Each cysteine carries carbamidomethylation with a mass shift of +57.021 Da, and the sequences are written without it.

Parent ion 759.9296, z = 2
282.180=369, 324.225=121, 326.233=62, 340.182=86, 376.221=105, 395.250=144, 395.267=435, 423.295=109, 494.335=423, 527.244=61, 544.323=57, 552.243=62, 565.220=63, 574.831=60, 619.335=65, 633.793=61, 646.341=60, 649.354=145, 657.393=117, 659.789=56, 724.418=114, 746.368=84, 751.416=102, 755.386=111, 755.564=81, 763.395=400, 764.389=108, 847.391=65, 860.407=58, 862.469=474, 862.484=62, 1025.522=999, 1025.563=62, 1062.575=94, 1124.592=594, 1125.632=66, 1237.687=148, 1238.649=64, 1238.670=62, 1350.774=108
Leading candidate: APLIVYVNTTAQTK
Reliability: 99%
Chemical formula: C69H115N17O21
Theoretical neutral mass: 1517.8453 Da
Precursor error: -0.5 ppm
Cleavages seen: 9 of 13
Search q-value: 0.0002
From protein: Quinolinate synthase (NEF87_000739, A0ABY6HLR3)
Residues: 105-118
Species: Candidatus Lokiarchaeum
Observed mass: 1517.845 Da
Order not shown by the fragments: T9-A11, Q12-K14
Peaks accounted for:
y3	376.221
y6	649.354
y7	763.395
y8	862.469
y9	1025.522
y10	1124.592
y11	1237.687
y11²⁺	619.335
y12	1350.774
y13²⁺	724.418
b3	282.180
b4	395.267
b5	494.335
b6	657.393
y7-NH3	746.368
b11-H2O	1125.632
precursor-NH3²⁺	751.416
int PLIV	423.295

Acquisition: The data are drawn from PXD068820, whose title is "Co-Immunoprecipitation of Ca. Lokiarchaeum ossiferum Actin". The sample was sourced from Candidatus Lokiarchaeum ossiferum. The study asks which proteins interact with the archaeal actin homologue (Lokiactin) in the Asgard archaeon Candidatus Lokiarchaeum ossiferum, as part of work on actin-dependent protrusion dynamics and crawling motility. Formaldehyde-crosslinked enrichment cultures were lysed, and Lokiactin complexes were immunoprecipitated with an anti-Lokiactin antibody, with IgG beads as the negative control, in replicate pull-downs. Sample details: material: formaldehyde-crosslinked cell lysate; treatment: IgG beads (control); extract: immunoprecipitation, on-bead digest. Proteins were proteolysed with trypsin. Data acquired on timsTOF HT.